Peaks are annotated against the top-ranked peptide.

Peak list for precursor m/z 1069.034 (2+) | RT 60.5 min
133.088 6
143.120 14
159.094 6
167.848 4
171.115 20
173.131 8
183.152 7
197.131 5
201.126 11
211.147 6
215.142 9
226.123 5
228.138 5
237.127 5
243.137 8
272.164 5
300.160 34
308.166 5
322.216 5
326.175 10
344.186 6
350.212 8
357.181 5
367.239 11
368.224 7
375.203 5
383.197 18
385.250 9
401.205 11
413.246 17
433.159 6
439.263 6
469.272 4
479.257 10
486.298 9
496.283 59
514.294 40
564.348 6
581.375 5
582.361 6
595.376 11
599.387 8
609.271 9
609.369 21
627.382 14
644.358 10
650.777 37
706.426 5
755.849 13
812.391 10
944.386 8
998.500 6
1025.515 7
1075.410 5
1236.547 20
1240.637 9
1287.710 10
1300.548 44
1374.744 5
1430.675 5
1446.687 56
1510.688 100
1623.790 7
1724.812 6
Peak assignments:
* 143.12 = a2
* 171.12 = b2
* 183.15 = int. LP-CO
* 197.13 = int. IT-H2O
* 211.15 = int. LP
* 215.14 = int. IT
* 226.12 = int. PQ
* 243.14 = int. IE
* 272.16 = a3
* 300.16 = b3
* 326.18 = int. EIT-H2O
* 344.19 = int. EIT
* 385.25 = a4
* 413.25 = b4
* 486.30 = a5
* 496.28 = b5-H2O
* 514.29 = b5
* 599.39 = a6
* 609.27 = y5
* 609.37 = b6-H2O
* 627.38 = b6
* 650.78 = y11^2
* 706.43 = b7-H2O
* 755.85 = y13^2
* 812.39 = y14^2
* 944.39 = y8
* 1236.55 = y11-CH4SO
* 1300.55 = y11
* 1446.69 = y13-CH4SO
* 1510.69 = y13
* 1724.81 = y15
ID: GIEITLPLPQMGYDEAM(+15.99)SR (confidence 98%)
Mods: oxidation on M17 | Elemental formula: C92H149N23O31S2 | Calculated monoisotopic mass: 2136.0231 Da | Observed mass: 2136.053 Da | Order taken from the database: G1-I2, P7-L8, P9-M11, G12-D14, E15-R19

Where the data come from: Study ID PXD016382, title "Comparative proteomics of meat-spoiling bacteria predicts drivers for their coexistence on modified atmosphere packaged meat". Experimental condition: material: bacterial cells; medium: meat simulation medium; time: exponential growth phase. Protein digestion was performed with trypsin. The peptide ions were fragmented by HCD; the mass spectrometer was Q Exactive HF-X.